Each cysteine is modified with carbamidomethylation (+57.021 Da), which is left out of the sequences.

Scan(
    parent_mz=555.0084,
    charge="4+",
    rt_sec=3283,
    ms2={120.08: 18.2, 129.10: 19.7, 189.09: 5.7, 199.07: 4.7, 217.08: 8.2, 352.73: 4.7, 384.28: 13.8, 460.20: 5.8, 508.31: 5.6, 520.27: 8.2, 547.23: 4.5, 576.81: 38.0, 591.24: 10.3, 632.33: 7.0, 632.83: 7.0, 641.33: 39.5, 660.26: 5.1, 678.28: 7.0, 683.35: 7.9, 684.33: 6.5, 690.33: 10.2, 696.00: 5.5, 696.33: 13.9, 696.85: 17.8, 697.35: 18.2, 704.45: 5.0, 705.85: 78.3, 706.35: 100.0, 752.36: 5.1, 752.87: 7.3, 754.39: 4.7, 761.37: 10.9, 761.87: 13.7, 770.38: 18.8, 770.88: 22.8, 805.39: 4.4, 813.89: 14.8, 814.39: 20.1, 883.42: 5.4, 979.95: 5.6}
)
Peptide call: MKDTDSEEEIREAFRVFD
Conf.: confident
Mods: none
Theoretical neutral mass: 2216.0056 Da
Share of listed intensity explained: 83%
Bonds covered: 10 of 17
Measured neutral mass: 2216.004 Da
Order taken from the database: K2-D5, F14-D18
Explained peaks: Imm-F 120.08 | internal DT-CO 189.09 | internal DT-H2O 199.07 | internal DT 217.08 | internal KDTD 460.20 | y_8^2 520.27 | y_9^2 576.81 | b_5 591.24 | y_10-H2O^2 632.33 | y_10-H2O^2 13C 632.83 | y_10^2 641.33 | b_6-H2O 660.26 | b_6 678.28 | y_5 683.35 | y_17^3 696.00 | y_11-H2O^2 696.85 | y_11-H2O^2 13C 697.35 | y_11^2 705.85 | y_11^2 13C 706.35 | y_6 754.39 | y_12-H2O^2 761.37 | y_12-NH3^2 761.87 | y_12^2 770.38 | y_12^2 13C 770.88 | y_13^2 813.89 | y_13^2 13C 814.39 | y_7 883.42

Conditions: The sample was sourced from Homo sapiens. These are HCD spectra.